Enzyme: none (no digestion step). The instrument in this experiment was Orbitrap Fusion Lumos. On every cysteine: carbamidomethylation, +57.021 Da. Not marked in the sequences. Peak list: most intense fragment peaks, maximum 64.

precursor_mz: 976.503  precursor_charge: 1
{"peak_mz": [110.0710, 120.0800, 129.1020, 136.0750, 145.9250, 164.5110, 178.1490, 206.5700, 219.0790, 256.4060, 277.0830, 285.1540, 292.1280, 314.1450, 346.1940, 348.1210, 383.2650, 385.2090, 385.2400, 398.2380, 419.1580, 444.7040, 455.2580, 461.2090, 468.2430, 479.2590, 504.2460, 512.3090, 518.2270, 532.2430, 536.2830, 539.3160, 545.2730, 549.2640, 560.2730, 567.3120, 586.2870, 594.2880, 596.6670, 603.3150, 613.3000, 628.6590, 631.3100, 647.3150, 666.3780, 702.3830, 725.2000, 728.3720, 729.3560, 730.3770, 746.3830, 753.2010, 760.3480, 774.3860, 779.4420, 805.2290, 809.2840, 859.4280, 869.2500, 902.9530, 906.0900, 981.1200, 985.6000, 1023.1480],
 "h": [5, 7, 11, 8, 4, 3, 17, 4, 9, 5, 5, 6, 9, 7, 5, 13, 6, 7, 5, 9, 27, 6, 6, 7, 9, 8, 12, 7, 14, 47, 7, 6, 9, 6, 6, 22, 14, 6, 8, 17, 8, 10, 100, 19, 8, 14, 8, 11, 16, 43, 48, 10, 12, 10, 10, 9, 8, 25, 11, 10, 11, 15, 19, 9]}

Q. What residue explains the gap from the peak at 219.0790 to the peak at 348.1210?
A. Taking the difference yields 129.0420, in agreement with glutamate (E), residue mass 129.0426.

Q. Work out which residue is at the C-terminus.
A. Valine, i.e. V.

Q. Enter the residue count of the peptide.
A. 9 residues long.

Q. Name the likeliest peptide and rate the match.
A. AM(ox)EALVVEV [confident]

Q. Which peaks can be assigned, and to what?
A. 219.0790 b2 | 346.1940 y3 | 348.1210 b3 | 383.2650 internal ALVV | 419.1580 b4 | 468.2430 b5-CH4SO | 504.2460 a5 | 532.2430 b5 | 567.3120 b6-CH4SO | 603.3150 a6 | 613.3000 b6-H2O | 631.3100 b6 | 666.3780 b7-CH4SO | 702.3830 a7 | 730.3770 b7 | 859.4280 b8

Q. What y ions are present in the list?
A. y3.

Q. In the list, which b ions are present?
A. b2, b3, b4, b5, b6, b7 and b8.